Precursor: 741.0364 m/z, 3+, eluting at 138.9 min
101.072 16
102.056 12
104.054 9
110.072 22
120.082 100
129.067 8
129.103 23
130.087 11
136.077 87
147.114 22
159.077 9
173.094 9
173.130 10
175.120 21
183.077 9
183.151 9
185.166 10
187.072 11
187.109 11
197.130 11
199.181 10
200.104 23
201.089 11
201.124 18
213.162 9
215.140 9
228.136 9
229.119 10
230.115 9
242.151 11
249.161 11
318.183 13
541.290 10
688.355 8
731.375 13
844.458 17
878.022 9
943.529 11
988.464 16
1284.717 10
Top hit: QELTSLADVYINDAFGTAHR (60%); none of these (40%)
Neutral mass: 2220.087 Da
Matched peaks: 120.08 = imm. F, 136.08 = imm. Y, 110.07 = imm. H, 175.12 = y1+, 201.12 = int. SL, 101.07 = a1+, 988.46 = y9+, 102.06 = imm. E, 187.07 = int. AD, 197.13 = int. LT-H2O, 173.13 = int. SL-CO, 541.29 = y5+, 228.14 = int. IN, 230.12 = a2+, 159.08 = int. GT, 173.09 = int. TA, 215.14 = int. LT, 688.36 = y6+

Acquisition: Sample source (organism): Candida albicans. The sample: material: isolated mitochondria; extract: FASP trypsin digest. The digesting enzyme was trypsin. Recorded with HCD fragmentation (instrument: LTQ Orbitrap Elite).